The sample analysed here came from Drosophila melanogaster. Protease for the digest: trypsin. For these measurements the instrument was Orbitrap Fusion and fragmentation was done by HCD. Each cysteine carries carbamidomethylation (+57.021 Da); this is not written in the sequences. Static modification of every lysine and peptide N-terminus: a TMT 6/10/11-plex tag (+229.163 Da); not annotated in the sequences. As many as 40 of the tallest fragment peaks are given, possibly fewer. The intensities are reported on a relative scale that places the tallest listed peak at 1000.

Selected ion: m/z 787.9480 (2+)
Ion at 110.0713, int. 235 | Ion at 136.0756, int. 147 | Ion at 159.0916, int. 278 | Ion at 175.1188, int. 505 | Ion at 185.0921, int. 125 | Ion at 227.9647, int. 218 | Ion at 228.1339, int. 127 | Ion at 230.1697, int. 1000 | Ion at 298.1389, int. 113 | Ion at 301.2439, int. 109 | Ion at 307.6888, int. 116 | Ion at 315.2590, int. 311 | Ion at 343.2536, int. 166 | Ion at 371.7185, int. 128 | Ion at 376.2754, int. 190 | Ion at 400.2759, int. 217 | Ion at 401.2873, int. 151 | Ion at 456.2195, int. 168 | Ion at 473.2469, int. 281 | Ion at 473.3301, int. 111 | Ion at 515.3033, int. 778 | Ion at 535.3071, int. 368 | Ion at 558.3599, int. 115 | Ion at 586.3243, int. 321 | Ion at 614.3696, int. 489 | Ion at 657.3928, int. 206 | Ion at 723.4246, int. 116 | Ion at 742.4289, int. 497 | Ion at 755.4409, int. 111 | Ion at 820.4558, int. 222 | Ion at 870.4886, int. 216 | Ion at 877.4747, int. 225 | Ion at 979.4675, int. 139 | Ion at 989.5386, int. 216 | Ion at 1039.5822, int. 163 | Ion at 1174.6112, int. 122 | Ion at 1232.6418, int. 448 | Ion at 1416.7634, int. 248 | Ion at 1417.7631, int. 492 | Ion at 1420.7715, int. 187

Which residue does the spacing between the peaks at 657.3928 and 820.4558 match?
The observed gap, 163.0630, agrees with the residue mass of tyrosine (Y), 163.0633.

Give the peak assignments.
175.1188 y1, 401.2873 y3, 755.4409 y7, 989.5386 y9, 1232.6418 y11, 343.2536 b1, 400.2759 b2, 657.3928 b4, 820.4558 b5, 877.4747 b6, 1174.6112 b9, 315.2590 a1, 558.3599 a3, 298.1389 int PAE, 136.0756 immonium Y, 159.0916 immonium W, 230.1697 cleaved tag

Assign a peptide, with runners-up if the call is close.
IGWAYGPAELIR
Assignment confidence: firm, 99%